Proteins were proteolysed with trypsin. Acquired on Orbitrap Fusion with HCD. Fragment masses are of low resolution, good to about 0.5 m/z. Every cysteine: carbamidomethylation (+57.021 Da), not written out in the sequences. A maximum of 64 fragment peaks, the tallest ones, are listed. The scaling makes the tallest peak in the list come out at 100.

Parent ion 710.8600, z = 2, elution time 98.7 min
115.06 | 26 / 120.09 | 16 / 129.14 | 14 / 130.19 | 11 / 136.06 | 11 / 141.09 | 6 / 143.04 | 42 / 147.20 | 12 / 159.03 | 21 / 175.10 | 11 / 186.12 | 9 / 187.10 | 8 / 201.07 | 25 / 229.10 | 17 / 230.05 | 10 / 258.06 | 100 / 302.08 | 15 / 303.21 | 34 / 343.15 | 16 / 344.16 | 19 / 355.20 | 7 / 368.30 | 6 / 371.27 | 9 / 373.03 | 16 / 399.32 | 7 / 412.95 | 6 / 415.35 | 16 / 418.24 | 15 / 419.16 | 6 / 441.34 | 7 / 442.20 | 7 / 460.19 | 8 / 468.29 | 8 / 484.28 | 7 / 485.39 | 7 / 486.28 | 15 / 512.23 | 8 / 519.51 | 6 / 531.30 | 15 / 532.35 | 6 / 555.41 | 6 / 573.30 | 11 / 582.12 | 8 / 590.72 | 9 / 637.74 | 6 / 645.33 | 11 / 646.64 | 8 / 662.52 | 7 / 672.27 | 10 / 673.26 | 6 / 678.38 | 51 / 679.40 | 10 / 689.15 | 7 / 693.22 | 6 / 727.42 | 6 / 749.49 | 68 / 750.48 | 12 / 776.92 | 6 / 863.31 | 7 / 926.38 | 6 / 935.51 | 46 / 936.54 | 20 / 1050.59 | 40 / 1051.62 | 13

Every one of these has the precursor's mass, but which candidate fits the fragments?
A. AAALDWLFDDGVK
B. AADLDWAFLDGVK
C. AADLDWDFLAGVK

The answer is B. A count of matched b and y ions gives 5 for A, 15 for B and 12 for C.

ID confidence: 0.99
Assigned peaks: b3 (258.06); y7 (749.49); y6 (678.38); y8 (935.51); b2 (143.04); y9 (1050.59); y3 (303.21); a2 (115.06); W immonium (159.03); y8 M+1 (936.54); y2-NH3 (229.10); F immonium (120.09); a4 (343.15); y4 (418.24); y5 (531.30); b5 (486.28); y1-H2O (129.14); y9 M+1 (1051.62); y7 M+1 (750.48); y1 (147.20); y10-H2O++ (573.30); b6 (672.27); y6 M+1 (679.40); b4 (371.27); y5 M+1 (532.35)